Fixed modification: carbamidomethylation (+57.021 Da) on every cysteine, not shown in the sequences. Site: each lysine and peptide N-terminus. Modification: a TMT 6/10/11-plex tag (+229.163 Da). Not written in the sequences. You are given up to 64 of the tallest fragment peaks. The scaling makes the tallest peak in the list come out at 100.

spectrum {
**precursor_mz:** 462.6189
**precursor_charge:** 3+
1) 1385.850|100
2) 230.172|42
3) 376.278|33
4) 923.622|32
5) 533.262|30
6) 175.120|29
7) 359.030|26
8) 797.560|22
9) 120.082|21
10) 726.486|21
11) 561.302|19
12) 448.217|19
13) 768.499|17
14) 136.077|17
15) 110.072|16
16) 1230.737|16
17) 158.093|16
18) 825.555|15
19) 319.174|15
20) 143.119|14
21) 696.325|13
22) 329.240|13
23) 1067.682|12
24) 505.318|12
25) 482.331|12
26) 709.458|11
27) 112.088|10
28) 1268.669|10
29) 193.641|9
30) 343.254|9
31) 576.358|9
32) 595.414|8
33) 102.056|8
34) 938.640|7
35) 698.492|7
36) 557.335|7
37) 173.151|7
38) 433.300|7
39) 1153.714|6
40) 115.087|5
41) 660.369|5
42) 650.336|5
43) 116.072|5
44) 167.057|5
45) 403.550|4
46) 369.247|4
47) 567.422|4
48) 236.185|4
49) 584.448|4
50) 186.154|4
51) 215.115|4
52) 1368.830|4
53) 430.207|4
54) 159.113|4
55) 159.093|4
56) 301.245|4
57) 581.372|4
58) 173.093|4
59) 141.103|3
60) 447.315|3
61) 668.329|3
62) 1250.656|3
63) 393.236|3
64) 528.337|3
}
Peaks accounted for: 175.12: y(1) | 319.17: y(3) | 448.22: y(4) | 561.30: y(5) | 660.37: y(6) | 193.64: b(1)++ | 726.49: b(4) | 825.56: b(5) | 938.64: b(6) | 1067.68: b(7) | 158.09: y(1)-NH3 | 215.12: y(2)-NH3 | 430.21: y(4)-H2O | 482.33: b(2)-NH3 | 595.41: b(3)-NH3 | 709.46: b(4)-NH3 | 584.45: a(3) | 698.49: a(4) | 797.56: a(5) | 1385.85: parent | 102.06: imm(E) | 112.09: imm(R-NH3) | 230.17: whole tag
ID: RLINVIESGR (prob. 99%)
Modified residues: only the fixed ones
Theoretical neutral mass: 1384.8353 Da
Explained intensity: 50%
Backbone bonds with an ion: 6 of 9
From protein: Alcohol dehydrogenase (adh, Q0KDL6)
Taxon: Cupriavidus necator

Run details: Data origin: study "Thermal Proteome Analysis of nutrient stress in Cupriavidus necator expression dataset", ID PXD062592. The origin of the sample is Cupriavidus necator H16. Sample conditions: strain: H16; material: cells. The digest was prepared with trypsin. Instrument: Q Exactive. Peaks come from MaxQuant's processed lists, in which most multiply charged fragments are given as 1+.